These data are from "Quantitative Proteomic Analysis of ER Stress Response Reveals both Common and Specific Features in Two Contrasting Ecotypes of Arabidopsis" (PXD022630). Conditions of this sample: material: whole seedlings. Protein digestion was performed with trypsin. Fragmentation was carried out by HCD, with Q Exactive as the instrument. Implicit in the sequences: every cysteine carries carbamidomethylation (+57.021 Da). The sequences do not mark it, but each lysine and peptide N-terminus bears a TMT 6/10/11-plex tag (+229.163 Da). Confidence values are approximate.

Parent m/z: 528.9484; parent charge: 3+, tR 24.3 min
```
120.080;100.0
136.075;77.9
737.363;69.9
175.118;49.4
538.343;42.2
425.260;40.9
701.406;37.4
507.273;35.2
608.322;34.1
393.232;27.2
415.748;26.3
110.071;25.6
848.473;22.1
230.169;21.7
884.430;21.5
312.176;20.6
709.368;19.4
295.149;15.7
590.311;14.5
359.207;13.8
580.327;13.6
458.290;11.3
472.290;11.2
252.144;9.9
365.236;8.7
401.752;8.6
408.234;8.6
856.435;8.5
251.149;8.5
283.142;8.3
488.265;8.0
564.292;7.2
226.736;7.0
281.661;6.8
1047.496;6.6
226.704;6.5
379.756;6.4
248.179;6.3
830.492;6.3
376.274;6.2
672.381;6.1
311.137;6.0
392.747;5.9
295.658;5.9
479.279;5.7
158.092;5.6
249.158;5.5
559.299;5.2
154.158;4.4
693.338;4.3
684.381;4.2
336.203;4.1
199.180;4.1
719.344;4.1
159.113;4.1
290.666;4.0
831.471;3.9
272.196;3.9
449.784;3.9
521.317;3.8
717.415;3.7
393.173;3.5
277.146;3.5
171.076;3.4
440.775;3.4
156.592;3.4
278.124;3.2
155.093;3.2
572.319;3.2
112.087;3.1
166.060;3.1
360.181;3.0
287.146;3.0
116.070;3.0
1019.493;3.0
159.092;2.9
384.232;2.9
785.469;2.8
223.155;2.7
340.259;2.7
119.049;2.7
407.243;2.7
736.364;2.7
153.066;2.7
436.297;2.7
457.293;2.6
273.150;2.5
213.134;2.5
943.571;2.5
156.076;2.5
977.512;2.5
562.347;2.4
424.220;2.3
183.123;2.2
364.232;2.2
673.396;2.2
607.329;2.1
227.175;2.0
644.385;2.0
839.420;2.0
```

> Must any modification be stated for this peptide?
Nope.

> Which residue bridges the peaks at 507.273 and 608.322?
Taking the difference yields 101.049, in agreement with threonine (T), residue mass 101.048.

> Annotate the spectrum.
110.071 H immonium, 112.087 R-NH3 immonium, 120.080 F immonium, 136.075 Y immonium, 156.592 y2^2, 158.092 y1-NH3, 175.118 y1, 199.180 int(IL-CO), 213.134 y3^2, 223.155 int(LH-CO), 227.175 int(IL), 230.169 intact tag, 251.149 int(LH), 283.142 int(FY-CO), 295.149 y2-NH3, 311.137 int(FY), 312.176 y2, 364.232 int(ILH), 365.236 a1, 393.232 b1, 407.243 y3-H2O, 408.234 y3-NH3, 424.220 int(FYI), 425.260 y3, 479.279 a2, 507.273 b2, 521.317 y4-NH3, 538.343 y4, 580.327 a3, 590.311 b3-H2O, 608.322 b3, 684.381 y5-NH3, 701.406 y5, 709.368 a4, 737.363 b4, 848.473 y6, 856.435 a5, 884.430 b5, 977.512 y7, 1019.493 a6, 1047.496 b6

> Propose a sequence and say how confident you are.
YNTEFYILHR
Assignment confidence: very strong, 99%
Alternatives: -

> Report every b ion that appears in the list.
b1, b2, b3, b4, b5 and b6.

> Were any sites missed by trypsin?
None present.

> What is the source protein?
Aspartate--tRNA ligase 2, cytoplasmic (IBI1, Q9M084), residues 441 to 450 (not unique: other genes encoding it, 1).